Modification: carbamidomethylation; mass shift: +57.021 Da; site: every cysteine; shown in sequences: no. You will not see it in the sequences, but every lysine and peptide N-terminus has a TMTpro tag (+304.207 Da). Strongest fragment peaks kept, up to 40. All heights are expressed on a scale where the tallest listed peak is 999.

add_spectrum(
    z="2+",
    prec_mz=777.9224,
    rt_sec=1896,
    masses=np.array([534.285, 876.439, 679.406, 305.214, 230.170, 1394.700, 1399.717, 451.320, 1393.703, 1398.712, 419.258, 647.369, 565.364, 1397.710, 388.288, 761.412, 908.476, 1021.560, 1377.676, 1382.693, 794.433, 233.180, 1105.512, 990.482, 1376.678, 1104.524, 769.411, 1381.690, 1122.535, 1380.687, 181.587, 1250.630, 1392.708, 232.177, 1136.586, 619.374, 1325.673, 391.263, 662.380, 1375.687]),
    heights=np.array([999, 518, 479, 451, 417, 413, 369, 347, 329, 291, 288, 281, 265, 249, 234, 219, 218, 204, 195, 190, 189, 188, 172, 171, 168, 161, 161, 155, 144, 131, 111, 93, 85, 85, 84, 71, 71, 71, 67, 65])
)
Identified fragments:
y1 +K 451.320
y2 +N 565.364
y3 +N 679.406
y4 +D 794.433
y5 +N 908.476
y6 +L 1021.560
y7 +D 1136.586
b1 +N 419.258
b2 +D 534.285
b3 +L 647.369
b4 +N 761.412
b5 +D 876.439
b6 +N 990.482
b7 +N 1104.524
y3-17 662.380
a1 391.263
a3 619.374
parent-17^2+ 769.411
tag ion 305.214
Top hit: NDLNDNNK [confident]
PTMs: only the fixed ones
Chemical formula: C52[13C]14H109N15[15N]4O23
Precursor mass error: +0.5 ppm
Bonds covered: 7 of 7
Source protein: Rhoptry protein (PF3D7_1229300, Q8I5C6)
Residues: 385-392

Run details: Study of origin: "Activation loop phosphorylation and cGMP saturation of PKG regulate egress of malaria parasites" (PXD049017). Organism: Plasmodium falciparum 3D7. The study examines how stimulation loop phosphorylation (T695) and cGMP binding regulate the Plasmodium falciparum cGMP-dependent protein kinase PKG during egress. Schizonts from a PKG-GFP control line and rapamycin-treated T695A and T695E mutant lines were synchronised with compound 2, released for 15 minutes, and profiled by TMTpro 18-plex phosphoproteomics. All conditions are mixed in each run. Recorded for this sample: strain: 3D7; material: schizonts; treatment: compound 2 for 2 h then washout for 15 min; extract: phosphopeptides (SMOAC TiO2 and Fe-NTA), high pH reversed-phase fraction; tmt mix: PKG-GFP control, pkg T695A and pkg T695E lines (rapamycin treated), 3 biological x 2 technical replicates; fraction: 4. The protease here was trypsin. Instrument and fragmentation method: Orbitrap Eclipse, HCD.